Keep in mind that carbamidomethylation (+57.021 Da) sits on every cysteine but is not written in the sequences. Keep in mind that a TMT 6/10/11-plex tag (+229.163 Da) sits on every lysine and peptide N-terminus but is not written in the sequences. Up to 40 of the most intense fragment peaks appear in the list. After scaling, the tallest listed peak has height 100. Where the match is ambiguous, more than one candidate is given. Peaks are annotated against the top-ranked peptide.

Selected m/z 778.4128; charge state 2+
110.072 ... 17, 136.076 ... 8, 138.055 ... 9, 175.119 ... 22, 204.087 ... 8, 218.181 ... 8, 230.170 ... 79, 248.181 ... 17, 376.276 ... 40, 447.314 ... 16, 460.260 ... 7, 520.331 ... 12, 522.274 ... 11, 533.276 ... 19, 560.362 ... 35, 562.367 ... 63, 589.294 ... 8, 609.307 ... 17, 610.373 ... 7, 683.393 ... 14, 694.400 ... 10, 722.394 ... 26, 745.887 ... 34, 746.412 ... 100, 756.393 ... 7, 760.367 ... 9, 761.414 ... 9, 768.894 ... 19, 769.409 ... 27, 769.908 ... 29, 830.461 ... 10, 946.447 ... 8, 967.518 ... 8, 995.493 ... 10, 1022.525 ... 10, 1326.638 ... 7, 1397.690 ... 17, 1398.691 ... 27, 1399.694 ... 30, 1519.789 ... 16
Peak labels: y1 +K at 376.276, y2 +A at 447.314, y3 +Y at 610.373, y6 +GNW at 967.518, b2 +TE at 460.260, b5 +EGN at 760.367, b6 +W at 946.447, p-H2O++ at 769.409, Y immonium at 136.076, cleaved tag at 230.170, p-H2O++ M+1 at 769.908
Rank 1: TEEGNWYAK
Match confidence: 99%
Elemental formula: C65[13C]8H108N14[15N]2O21
Error: +1.7 ppm
Bonds covered: 6 of 8
Neutral mass: 1554.811 Da
Stretches of unproven order: T1-E2, G4-N5

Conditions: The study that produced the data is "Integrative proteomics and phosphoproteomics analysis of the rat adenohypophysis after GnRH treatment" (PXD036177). Organism of origin: Rattus norvegicus. Conditions of this sample: material: adenohypophysis; multiplexed conditions: negative control and GnRH (gonadorelin) treated. Enzymatic digestion was performed using trypsin. The measurements used Q Exactive HF as the mass spectrometer and HCD for fragmentation.